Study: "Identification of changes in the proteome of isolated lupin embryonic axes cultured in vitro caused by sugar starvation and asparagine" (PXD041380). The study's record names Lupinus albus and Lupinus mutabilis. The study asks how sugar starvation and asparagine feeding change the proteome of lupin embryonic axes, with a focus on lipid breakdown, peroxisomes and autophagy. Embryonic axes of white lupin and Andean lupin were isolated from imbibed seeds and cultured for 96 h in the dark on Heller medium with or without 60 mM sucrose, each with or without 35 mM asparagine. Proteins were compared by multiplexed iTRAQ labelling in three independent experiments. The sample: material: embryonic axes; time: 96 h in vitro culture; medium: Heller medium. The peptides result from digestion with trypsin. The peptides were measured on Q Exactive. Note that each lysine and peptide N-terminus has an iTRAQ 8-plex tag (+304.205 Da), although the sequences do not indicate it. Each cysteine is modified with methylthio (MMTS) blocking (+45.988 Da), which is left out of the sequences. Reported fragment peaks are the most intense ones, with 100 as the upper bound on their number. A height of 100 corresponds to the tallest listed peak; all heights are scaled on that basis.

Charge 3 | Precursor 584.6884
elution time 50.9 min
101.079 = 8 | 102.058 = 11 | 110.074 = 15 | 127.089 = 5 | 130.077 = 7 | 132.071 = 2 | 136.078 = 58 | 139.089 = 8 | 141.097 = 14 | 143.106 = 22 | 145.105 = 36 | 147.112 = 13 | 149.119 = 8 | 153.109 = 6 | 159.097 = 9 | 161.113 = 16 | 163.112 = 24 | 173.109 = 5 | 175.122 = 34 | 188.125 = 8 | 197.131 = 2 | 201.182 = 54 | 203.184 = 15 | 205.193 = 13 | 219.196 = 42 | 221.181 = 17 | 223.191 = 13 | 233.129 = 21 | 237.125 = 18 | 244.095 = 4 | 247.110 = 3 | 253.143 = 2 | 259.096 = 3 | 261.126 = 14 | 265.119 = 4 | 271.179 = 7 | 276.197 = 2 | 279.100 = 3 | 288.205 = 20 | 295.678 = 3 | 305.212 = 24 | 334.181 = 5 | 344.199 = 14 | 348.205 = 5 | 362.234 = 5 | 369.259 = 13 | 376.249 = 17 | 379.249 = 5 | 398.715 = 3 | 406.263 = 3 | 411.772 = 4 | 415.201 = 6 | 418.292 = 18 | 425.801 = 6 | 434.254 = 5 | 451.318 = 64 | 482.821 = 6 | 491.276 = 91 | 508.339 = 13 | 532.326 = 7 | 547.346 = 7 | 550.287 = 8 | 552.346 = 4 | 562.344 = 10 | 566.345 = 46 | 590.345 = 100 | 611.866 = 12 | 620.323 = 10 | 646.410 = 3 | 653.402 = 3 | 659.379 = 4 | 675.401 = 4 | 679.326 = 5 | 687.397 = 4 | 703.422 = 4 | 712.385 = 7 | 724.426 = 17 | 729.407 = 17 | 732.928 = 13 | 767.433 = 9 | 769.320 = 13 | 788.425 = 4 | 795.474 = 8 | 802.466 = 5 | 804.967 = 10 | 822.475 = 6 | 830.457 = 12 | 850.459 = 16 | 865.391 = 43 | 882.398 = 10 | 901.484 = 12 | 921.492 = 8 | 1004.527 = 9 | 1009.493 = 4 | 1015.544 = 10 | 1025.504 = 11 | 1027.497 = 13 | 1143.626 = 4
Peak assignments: 175.122 -> y1+ +R; 288.205 -> y2+ +L; 659.379 -> y5+ +EIE; 788.425 -> y6+ +E; 1015.544 -> y8+ +LN; 369.259 -> b1++ +K; 425.801 -> b2++ +L; 482.821 -> b3++ +N; 547.346 -> b4++ +E; 611.866 -> b5++ +E; 732.928 -> b7++ +IE; 271.179 -> y2-NH3+; 724.426 -> b7-NH3++; 305.212 -> cleaved tag
Proposed sequence: KLNEEIELR
How sure: fairly confident
PTMs: only the fixed ones | Monoisotopic mass: 1751.0403 Da | Precursor error: +1.8 ppm | Share of listed intensity explained: 13% | Backbone bonds with an ion: 7 of 8 | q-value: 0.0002 | Precursor neutral mass: 1751.043 Da | Stretches of unproven order: I6-E7
Probable co-eluting peptide: ADVPYATYDK [z=3] - 451.318 -> y1+; 491.276 -> b2+; 566.345 -> y2+; 590.345 -> b3+; 687.397 -> b4+; 729.407 -> y3+; 830.457 -> y4+; 850.459 -> b5+